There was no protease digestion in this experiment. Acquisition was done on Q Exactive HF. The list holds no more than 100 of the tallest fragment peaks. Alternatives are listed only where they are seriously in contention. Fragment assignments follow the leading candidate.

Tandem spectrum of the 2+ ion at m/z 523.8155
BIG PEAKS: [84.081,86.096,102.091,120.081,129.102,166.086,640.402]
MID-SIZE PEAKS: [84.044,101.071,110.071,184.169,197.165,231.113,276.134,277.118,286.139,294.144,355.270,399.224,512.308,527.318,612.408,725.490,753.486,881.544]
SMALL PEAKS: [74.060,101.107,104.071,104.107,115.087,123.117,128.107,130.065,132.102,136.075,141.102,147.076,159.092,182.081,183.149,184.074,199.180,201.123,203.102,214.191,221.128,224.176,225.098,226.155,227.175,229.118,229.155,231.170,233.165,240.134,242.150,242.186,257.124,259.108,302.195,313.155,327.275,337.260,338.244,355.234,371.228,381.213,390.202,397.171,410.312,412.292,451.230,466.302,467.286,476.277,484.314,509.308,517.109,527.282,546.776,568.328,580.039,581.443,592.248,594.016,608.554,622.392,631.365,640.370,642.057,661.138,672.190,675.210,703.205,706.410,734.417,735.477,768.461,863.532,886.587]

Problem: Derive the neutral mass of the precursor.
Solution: 1045.616 Da, where the mass equals 2 times (m/z − 1.00728).

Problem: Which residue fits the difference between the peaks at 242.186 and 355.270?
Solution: For a gap of 113.084, the match is leucine or isoleucine (L/I), with residue mass 113.084.

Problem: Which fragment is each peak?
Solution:
166.09 y1
294.14 y2
242.19 b2
355.27 b3
412.29 b4
527.32 b5
640.40 b6
753.49 b7
881.54 b8
276.13 y2-H2O
277.12 y2-NH3
390.20 y3-NH3
224.18 b2-H2O
337.26 b3-H2O
338.24 b3-NH3
509.31 b5-H2O
622.39 b6-H2O
735.48 b7-H2O
863.53 b8-H2O
101.11 a1
214.19 a2
327.28 a3
612.41 a6
725.49 a7
199.18 int. II-CO
201.12 int. DL-CO
227.18 int. II
229.12 int. DL
242.15 int. LQ
286.14 int. IGD
355.23 int. LLQ
399.22 int. IIGD
84.04 imm. Q-NH3
84.08 imm. K-NH3
86.10 imm. L/I
101.07 imm. Q
120.08 imm. F

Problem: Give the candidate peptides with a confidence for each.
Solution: KIIGDLLQF
Certainty: secure

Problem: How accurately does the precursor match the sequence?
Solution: Using the theoretical m/z of 523.8159, one obtains an error of -0.7 ppm.

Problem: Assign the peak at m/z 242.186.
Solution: You are looking at b2 at m/z 242.186, which corresponds to the first 2 residues (KI), charge 1+.